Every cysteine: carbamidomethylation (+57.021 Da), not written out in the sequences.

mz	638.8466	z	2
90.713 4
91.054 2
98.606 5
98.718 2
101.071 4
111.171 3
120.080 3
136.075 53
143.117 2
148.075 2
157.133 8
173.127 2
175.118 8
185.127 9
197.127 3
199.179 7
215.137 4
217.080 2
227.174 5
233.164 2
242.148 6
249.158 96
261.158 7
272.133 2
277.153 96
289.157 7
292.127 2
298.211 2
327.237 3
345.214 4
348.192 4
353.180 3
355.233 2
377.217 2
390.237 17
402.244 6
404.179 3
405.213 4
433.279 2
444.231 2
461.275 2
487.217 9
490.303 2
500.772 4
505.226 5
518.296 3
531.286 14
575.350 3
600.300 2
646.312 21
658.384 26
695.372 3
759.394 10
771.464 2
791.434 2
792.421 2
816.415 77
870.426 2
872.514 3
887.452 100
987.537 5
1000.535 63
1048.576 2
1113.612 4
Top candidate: YLIAGLDEINR, probability 0.99
Modifications: none
Chemical formula: C57H93N15O18
Monoisotopic mass: 1275.6823 Da
Error: -2.9 ppm
Bond coverage: 10 of 10
Neutral mass: 1275.679 Da
Termini: one end was not made by the enzyme
Order not fixed by the main ion series: none
Fragment ions:
| m/z | ion |
|---|---|
| 136.075 | Imm-Y |
| 157.133 | int(IA-CO) |
| 175.118 | y1 |
| 185.127 | int(IA) |
| 199.179 | int(LI-CO) |
| 227.174 | int(LI) |
| 242.148 | int(IAG) |
| 249.158 | a2 |
| 272.133 | y2-NH3 |
| 277.153 | b2 |
| 289.157 | y2 |
| 298.211 | int(LIA) |
| 355.233 | int(LIAG) |
| 390.237 | b3 |
| 402.244 | y3 |
| 433.279 | a4 |
| 444.231 | y8 2+ |
| 461.275 | b4 |
| 490.303 | a5 |
| 500.772 | y9 2+ |
| 518.296 | b5 |
| 531.286 | y4 |
| 646.312 | y5 |
| 759.394 | y6 |
| 816.415 | y7 |
| 870.426 | y8-NH3 |
| 887.452 | y8 |
| 1000.535 | y9 |
| 1113.612 | y10 |

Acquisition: Enzyme: trypsin. The spectra come from Q Exactive, and fragmentation was by HCD.